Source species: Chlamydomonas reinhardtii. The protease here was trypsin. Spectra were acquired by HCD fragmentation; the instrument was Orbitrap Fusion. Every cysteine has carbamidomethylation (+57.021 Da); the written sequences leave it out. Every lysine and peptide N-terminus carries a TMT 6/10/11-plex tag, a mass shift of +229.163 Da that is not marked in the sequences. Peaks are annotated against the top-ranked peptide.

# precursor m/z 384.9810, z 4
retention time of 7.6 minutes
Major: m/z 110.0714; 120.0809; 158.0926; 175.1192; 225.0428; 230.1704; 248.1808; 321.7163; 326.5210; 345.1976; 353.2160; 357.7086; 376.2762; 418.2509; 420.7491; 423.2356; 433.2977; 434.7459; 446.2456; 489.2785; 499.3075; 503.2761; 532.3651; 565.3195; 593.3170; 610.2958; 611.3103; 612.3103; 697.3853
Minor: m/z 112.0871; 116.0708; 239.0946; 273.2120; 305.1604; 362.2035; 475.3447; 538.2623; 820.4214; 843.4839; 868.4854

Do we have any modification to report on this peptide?
No reportable modification.

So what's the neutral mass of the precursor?
1535.895 Da. Working: subtract the proton mass 1.00728 from the m/z, then multiply by 4.

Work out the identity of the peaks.
376.2762 y1 | 433.2977 y2 | 532.3651 y3 | 357.7086 b4^2+ | 868.4854 b6 | 434.7459 b6^2+ | 503.2761 b7^2+ | 697.3853 b4-NH3 | 110.0714 Imm-H | 112.0871 Imm-R-NH3 | 230.1704 whole tag

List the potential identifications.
{"VNRDPGHVGK": "almost certain"}

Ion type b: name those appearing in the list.
b4, b6 and b7.

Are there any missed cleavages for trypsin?
1, on the C-terminal side of R3.

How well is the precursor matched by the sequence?
Error +0.7 ppm vs. calculated m/z 384.9807.